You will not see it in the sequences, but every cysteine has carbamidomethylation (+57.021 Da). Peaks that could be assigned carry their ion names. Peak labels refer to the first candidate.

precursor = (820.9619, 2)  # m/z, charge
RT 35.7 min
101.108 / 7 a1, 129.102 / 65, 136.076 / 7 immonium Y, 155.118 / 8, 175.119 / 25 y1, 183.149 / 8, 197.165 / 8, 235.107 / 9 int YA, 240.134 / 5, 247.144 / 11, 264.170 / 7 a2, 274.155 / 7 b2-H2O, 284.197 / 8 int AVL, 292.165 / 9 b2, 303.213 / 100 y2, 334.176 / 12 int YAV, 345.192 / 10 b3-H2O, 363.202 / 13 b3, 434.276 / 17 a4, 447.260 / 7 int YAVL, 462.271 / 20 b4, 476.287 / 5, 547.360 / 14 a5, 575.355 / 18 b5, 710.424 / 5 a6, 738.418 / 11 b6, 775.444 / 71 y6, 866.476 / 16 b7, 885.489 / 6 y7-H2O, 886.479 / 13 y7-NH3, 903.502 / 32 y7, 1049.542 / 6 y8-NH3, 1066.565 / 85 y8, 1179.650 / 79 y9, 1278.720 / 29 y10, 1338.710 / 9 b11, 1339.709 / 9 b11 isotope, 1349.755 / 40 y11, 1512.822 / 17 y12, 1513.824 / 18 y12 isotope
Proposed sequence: KYAVLYQPLFDKR (secure)
PTMs: none
Calculated monoisotopic mass: 1639.9086 Da
Mass error: +0.4 ppm
Explained intensity: 87%
Cleavages seen: 9 of 12
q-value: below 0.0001
Protein match: Nucleosome assembly protein 1-like 1 (NAP1L1, P55209)
Species: Homo sapiens
Measured neutral mass: 1639.909 Da
Residues whose order the peaks leave open: P8-D11

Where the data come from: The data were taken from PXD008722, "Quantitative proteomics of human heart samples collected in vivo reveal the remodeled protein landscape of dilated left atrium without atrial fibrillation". The origin of the sample is Homo sapiens. The digestion used trypsin. Peptides were fragmented with HCD and the spectra were recorded on Q Exactive.